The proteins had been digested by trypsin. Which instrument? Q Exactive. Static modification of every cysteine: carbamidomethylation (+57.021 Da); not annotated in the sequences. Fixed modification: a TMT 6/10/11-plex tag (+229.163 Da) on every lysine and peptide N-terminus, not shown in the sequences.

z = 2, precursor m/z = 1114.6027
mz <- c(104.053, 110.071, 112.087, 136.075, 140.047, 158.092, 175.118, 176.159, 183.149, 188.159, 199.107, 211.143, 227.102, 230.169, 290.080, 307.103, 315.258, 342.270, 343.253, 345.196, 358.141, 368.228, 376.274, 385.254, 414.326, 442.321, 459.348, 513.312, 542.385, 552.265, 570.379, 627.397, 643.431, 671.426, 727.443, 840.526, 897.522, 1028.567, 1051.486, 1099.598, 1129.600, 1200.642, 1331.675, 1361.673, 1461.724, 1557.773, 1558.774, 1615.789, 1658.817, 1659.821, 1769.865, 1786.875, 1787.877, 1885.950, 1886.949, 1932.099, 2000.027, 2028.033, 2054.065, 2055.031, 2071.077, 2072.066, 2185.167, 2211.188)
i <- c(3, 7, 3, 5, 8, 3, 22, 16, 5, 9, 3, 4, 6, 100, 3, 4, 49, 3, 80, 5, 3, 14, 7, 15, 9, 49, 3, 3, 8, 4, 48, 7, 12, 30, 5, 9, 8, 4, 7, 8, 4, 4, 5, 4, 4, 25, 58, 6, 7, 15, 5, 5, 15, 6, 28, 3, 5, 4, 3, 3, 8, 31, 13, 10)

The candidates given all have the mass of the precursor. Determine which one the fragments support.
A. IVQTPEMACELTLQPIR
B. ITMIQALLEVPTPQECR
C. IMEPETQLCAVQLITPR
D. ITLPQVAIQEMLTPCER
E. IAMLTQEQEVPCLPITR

A, sequence IVQTPEMACELTLQPIR. Matched b and y ion counts: 20 for A, 4 for B, 6 for C, 4 for D and 4 for E.

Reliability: very high
Interpreted peaks:
- 175.118: y1
- 385.254: y3
- 513.312: y4
- 727.443: y6
- 840.526: y7
- 1129.600: y9
- 1200.642: y10
- 1331.675: y11
- 1557.773: y13
- 1658.817: y14
- 1786.875: y15
- 1885.950: y16
- 343.253: b1
- 442.321: b2
- 570.379: b3
- 671.426: b4
- 897.522: b6
- 1028.567: b7
- 1099.598: b8
- 2054.065: b16
- 158.092: y1-17
- 368.228: y3-17
- 1769.865: y15-17
- 315.258: a1
- 414.326: a2
- 542.385: a3
- 643.431: a4
- 183.149: int PI-28
- 199.107: int TP
- 211.143: int PI
- 227.102: int PE
- 290.080: int CE
- 358.141: int PEM
- 104.053: Imm-M
- 112.087: Imm-R-17
- 230.169: intact tag